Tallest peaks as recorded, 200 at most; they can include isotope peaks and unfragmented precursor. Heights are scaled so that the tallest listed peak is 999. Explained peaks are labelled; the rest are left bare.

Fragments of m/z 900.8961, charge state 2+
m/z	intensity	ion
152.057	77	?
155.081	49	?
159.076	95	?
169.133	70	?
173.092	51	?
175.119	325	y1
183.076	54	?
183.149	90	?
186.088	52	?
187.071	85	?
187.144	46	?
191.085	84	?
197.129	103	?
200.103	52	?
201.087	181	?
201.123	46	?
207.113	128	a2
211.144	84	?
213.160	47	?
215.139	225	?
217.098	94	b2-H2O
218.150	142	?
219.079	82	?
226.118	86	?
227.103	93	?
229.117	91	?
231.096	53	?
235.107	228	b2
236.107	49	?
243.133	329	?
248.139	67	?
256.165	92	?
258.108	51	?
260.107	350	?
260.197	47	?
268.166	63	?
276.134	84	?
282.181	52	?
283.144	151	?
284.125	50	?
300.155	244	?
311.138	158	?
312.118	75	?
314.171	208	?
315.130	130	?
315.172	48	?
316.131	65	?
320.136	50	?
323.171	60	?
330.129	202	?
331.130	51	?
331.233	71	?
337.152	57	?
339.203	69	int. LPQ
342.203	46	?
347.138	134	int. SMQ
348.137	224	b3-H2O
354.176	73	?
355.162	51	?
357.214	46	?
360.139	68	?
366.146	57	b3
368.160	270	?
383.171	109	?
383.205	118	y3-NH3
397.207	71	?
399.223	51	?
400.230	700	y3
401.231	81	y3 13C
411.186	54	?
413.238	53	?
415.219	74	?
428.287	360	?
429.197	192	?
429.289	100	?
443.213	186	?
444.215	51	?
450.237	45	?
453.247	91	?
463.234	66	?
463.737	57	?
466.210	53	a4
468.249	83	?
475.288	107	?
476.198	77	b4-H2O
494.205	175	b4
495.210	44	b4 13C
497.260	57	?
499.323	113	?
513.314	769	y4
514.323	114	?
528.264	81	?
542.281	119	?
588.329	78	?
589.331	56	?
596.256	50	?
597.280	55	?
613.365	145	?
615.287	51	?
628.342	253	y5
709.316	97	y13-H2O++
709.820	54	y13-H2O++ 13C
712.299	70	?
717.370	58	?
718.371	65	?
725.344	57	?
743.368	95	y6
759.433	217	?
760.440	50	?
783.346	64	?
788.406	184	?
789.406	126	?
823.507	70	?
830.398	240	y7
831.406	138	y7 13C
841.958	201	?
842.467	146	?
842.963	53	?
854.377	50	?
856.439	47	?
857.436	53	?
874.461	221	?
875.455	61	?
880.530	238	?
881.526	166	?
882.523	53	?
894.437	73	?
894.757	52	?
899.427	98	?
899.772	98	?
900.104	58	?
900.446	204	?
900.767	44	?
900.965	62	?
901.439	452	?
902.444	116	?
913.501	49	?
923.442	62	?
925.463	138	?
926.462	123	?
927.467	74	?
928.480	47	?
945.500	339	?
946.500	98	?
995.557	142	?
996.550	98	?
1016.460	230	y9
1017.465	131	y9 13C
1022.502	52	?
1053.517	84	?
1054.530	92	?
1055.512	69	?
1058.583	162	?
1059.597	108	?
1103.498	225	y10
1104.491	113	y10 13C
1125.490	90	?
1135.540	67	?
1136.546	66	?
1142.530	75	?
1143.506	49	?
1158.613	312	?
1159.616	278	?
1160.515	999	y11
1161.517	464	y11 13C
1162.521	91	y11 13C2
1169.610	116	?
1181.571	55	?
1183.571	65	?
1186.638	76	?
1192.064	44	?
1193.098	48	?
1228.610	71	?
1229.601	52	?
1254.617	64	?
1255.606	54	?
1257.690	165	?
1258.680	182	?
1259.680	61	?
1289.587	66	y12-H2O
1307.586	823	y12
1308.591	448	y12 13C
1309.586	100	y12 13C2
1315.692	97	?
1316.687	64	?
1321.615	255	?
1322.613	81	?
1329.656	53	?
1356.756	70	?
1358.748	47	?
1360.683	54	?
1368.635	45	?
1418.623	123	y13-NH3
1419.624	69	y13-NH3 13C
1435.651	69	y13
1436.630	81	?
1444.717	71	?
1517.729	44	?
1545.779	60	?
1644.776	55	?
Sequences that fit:
1) FSMQFGSDASDDLPQR (prob. 99%)
Elemental formula: C76H113N21O28S; Calculated monoisotopic mass: 1799.7785 Da; Precursor error: -0.5 ppm; Bond coverage: 12 of 15; Organism: Ruegeria pomeroyi
Looks chimeric with: DAQLANDRVAAENFQQHAEHYLR, charge 3, m/z 899.44; its peaks: 187.07: b2; 315.13: b3; 588.33: y4; 717.37: y5; 788.41: y6; 925.46: y7; 1053.52: y8; 1054.53: b10

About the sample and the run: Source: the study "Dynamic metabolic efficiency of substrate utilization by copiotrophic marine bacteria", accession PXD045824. Species listed for the study: Alteromonas macleodii and Ruegeria pomeroyi DSS-3. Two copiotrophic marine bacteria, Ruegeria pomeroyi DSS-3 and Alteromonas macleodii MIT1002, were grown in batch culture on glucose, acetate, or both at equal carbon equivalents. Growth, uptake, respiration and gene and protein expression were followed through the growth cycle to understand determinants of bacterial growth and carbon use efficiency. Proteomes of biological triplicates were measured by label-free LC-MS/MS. Conditions of this sample: strain: DSS-3; material: cells; medium: glucose + acetate. The enzyme used for digestion was trypsin. Instrument = Orbitrap Fusion.